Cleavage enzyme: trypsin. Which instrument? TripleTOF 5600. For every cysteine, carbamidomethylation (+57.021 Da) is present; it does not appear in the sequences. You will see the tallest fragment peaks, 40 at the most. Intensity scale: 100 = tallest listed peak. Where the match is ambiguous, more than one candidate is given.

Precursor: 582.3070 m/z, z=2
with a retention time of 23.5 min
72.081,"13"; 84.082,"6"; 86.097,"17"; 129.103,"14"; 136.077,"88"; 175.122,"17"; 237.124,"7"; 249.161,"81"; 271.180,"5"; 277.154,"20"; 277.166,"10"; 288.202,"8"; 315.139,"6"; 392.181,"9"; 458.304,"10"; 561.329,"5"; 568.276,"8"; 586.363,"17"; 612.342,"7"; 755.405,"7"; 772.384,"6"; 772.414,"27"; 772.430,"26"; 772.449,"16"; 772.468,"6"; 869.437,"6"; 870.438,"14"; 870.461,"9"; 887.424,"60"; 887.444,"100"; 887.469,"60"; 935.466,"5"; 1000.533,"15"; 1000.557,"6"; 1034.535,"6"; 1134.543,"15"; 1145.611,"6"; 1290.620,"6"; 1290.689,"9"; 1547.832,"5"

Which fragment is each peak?
136.077 → imm Y
249.161 → a2
887.469 → y8
772.430 → y7
277.154 → b2
586.363 → y5
86.097 → imm L/I
175.122 → y1
1000.533 → y9
870.438 → y8-NH3
458.304 → y4
392.181 → b3
288.202 → y2
755.405 → y7-NH3
869.437 → y8-H2O
271.180 → y2-NH3

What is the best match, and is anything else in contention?
1. YLDGEQGILR (prob. 0.99)

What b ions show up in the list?
b2 and b3.

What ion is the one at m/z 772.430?
What appears at m/z 772.430 is y7, namely the last 7 residues (GEQGILR), charge 1+.

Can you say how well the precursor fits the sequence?
+1.0 ppm, based on a calculated m/z of 582.3064.